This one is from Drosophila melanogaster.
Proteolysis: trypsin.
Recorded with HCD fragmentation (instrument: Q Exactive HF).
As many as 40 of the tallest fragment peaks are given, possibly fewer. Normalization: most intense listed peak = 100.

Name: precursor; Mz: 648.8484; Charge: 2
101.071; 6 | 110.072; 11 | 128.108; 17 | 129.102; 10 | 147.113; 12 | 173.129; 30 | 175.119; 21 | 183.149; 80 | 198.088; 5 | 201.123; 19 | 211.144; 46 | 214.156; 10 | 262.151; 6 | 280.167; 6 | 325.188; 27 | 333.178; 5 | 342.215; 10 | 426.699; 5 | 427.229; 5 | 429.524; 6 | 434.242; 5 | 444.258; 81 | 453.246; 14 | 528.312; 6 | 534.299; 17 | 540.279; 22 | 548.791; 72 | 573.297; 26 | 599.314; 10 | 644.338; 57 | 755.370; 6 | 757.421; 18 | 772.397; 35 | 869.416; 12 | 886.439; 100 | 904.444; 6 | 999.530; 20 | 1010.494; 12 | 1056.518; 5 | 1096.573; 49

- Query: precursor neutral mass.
  In daltons, 1295.682, from (m/z − 1.00728) × 2.

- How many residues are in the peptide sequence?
  The peptide is 12 residues long.

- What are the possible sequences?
  VTPLNQAEPATR
Chance of being right: 99%

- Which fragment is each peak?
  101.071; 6 imm Q | 110.072; 11 none | 128.108; 17 none | 129.102; 10 none | 147.113; 12 none | 173.129; 30 a2 | 175.119; 21 y1 | 183.149; 80 internal PL-CO | 198.088; 5 none | 201.123; 19 b2 | 211.144; 46 internal PL | 214.156; 10 none | 262.151; 6 none | 280.167; 6 b3-H2O | 325.188; 27 internal PLN | 333.178; 5 none | 342.215; 10 none | 426.699; 5 none | 427.229; 5 y4-NH3 | 429.524; 6 none | 434.242; 5 none | 444.258; 81 y4 | 453.246; 14 internal PLNQ | 528.312; 6 none | 534.299; 17 none | 540.279; 22 y10-NH3^2 | 548.791; 72 y10^2 | 573.297; 26 y5 | 599.314; 10 y11^2 | 644.338; 57 y6 | 755.370; 6 y7-NH3 | 757.421; 18 none | 772.397; 35 y7 | 869.416; 12 y8-NH3 | 886.439; 100 y8 | 904.444; 6 none | 999.530; 20 y9 | 1010.494; 12 none | 1056.518; 5 none | 1096.573; 49 y10